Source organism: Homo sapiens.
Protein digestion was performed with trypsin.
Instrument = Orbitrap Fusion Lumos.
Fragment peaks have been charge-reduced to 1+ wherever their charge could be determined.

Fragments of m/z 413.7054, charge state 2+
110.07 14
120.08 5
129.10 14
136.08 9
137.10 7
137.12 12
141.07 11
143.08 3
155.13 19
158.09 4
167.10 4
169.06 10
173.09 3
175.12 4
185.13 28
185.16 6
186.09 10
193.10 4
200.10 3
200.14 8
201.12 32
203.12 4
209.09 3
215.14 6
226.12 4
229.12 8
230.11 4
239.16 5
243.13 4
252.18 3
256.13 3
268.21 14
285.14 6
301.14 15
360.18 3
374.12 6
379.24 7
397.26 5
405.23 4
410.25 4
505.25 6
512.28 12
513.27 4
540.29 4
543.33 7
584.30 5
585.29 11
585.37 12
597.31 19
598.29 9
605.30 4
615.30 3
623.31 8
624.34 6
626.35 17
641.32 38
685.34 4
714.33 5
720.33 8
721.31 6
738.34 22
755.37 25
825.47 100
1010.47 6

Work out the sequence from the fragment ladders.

Given a precursor m/z of 413.7054 and a charge of 2+, the neutral mass equals 825.396 Da.

The y ladder begins at 19.018 (water plus a proton) and is read from the C-terminus:
y1 155.13: +136.11 = K(+8.01)
y2 268.21: +113.08 = L/I
y3 397.26: +129.05 = E
y4 512.28: +115.02 = D
y5 641.32: +129.04 = E
y6 755.37: +114.05 = N
Subtract the last y ion from the whole peptide (MH+): 71.03 = A

The spectrum is assigned to ANEDELK(+8), calculated mass 825.396 Da. Caveat: nothing in these steps tells L from I.

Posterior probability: 98%
Matched peaks: {"y1-H2O": 137.12, "y1": 155.13, "a2": 158.09, "b2-NH3": 169.06, "b2": 186.09, "y2": 268.21, "int(EDE)": 374.12, "y3-H2O": 379.24, "y3": 397.26, "y4": 512.28, "y5-H2O": 623.31, "y5": 641.32, "y6-NH3": 738.34, "y6": 755.37}